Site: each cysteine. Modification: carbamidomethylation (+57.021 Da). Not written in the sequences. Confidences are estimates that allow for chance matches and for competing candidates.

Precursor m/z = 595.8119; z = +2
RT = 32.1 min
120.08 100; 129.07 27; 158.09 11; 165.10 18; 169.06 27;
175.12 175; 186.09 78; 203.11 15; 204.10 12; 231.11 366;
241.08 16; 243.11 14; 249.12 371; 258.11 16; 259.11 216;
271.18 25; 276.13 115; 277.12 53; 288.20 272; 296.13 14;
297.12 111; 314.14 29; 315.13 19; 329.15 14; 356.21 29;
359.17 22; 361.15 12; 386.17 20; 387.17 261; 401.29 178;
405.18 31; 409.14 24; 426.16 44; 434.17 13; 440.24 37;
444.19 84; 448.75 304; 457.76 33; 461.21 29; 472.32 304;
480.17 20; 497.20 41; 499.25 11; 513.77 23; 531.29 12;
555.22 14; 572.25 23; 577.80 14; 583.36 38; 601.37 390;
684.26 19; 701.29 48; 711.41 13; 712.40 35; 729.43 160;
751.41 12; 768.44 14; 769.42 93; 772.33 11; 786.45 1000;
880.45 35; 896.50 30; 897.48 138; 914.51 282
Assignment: EFQGQEAILR
Match confidence: almost certain, 99%
Not ruled out: n/a
Modifications: none; Formula: C52H83N15O17; Calculated monoisotopic mass: 1189.6091 Da; Mass error: +0.1 ppm; Order taken from the database: none
Identified fragments: 120.08 = imm. F; 158.09 = y1-NH3; 175.12 = y1; 186.09 = internal QG; 249.12 = a2; 258.11 = internal QE; 259.11 = b2-H2O; 271.18 = y2-NH3; 276.13 = internal FQ; 277.12 = b2; 288.20 = y2; 297.12 = internal GQE-H2O; 314.14 = internal QGQ; 315.13 = internal GQE; 329.15 = internal QEA; 356.21 = y6-H2O 2+; 386.17 = internal GQEA; 387.17 = b3-H2O; 401.29 = y3; 405.18 = b3; 444.19 = b4-H2O; 448.75 = y8-H2O 2+; 457.76 = y8 2+; 461.21 = internal FQGQ; 472.32 = y4; 531.29 = y9 2+; 572.25 = b5-H2O; 583.36 = y5-H2O; 601.37 = y5; 701.29 = b6-H2O; 711.41 = y6-H2O; 712.40 = y6-NH3; 729.43 = y6; 768.44 = y7-H2O; 769.42 = y7-NH3; 772.33 = b7-H2O; 786.45 = y7; 896.50 = y8-H2O; 897.48 = y8-NH3; 914.51 = y8

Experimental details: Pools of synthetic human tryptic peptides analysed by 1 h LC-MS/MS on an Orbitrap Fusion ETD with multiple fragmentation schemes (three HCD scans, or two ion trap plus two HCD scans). Recorded for this sample: run type: standard. Fragmentation mode: HCD. The sample consists of synthetic peptides.